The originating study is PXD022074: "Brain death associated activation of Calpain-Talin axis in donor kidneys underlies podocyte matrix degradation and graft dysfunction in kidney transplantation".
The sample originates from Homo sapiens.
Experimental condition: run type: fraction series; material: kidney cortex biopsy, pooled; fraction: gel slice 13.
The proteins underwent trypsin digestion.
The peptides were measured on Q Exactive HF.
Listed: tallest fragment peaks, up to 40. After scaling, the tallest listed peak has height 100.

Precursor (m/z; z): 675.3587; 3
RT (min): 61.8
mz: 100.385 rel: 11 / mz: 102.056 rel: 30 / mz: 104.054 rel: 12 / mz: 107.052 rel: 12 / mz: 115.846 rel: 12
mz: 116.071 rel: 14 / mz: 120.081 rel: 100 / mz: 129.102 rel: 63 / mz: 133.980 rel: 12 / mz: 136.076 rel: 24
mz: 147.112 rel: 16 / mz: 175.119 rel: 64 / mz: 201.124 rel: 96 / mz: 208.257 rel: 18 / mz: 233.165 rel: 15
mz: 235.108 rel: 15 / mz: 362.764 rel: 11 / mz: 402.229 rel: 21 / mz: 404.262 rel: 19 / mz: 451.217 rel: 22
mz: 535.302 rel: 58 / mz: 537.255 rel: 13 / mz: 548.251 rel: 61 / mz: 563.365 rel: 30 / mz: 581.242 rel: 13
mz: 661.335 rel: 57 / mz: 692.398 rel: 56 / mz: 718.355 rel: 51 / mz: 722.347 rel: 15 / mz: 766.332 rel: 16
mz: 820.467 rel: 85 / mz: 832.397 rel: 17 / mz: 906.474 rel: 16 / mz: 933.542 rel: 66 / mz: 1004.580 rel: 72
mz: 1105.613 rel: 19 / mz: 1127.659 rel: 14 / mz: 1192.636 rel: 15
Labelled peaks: {"y1 +R": 175.12, "y4 +LFK": 563.37, "y5 +E": 692.40, "y6 +Q": 820.47, "y7 +I": 933.54, "y8 +A": 1004.58, "y9 +T": 1105.61, "b5": 548.25, "b6 +I": 661.34, "b7 +G": 718.36, "b8 +N": 832.40, "y6-NH3++": 402.23, "Imm-E": 102.06, "Imm-M": 104.05, "Imm-F": 120.08}
Match: (+26)-MAATFIGNSTAIQELFKR
Reliability: probable, 85%
Other possibilities: none found
Calculated monoisotopic mass: 2023.0561 Da
Precursor error: -0.9 ppm
Bond coverage: 11 of 17
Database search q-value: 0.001
From protein: Tubulin beta-4A chain (TUBB4A, P04350)
Species: Homo sapiens
Order not fixed by the main ion series: M1-F5, L15-K17